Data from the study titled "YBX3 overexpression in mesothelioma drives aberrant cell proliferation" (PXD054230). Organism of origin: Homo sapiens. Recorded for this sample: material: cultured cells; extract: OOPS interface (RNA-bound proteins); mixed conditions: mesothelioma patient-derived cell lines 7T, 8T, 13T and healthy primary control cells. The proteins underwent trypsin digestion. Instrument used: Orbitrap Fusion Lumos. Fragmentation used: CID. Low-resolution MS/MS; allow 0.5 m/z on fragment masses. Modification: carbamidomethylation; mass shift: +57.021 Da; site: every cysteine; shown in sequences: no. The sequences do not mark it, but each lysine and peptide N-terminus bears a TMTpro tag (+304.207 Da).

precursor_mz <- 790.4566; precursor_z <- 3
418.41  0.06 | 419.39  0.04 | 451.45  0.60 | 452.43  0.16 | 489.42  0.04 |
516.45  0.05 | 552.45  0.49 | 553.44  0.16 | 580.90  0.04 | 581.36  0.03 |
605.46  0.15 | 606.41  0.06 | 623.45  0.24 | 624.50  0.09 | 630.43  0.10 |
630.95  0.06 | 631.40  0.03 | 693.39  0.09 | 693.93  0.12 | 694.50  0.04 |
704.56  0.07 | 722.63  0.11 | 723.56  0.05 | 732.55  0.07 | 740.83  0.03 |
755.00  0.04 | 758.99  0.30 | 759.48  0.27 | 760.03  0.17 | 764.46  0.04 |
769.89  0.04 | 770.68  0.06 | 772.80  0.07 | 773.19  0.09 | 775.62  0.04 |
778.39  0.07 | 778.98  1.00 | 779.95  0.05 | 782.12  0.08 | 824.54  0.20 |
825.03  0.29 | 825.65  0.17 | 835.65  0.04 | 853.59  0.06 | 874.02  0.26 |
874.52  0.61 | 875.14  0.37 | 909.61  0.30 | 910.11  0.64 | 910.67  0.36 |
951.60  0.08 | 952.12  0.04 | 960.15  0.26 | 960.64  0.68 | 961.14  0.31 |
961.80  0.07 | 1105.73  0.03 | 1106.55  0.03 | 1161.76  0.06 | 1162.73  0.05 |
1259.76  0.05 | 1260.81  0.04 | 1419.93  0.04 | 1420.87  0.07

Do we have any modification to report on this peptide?
Nope.

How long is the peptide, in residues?
Peptide length = 18 residues.

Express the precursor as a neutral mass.
2368.348 Da. Working: subtract the proton mass 1.00728 from the m/z, then multiply by 3.

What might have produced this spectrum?
LAPDSSSVVVSGLMVATK [98%]

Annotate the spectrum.
y1 (451.45); y2 (552.45); b16^2 (909.61); b13^2 (758.99); b15^2 (874.02); b17^2 (960.15); y3 (623.45); b14^2 (824.54); y2 13C (553.44); y1 13C (452.43); y9^2 or y3-H2O (605.46); y4 (722.63); b10^2 (630.43); y3 13C (624.50); b12-H2O^2 (693.39); y5 (853.59); b1 (418.41); b10 (1259.76); y4 13C (723.56); b10 13C (1260.81); b9^2 (580.90); b2 (489.42)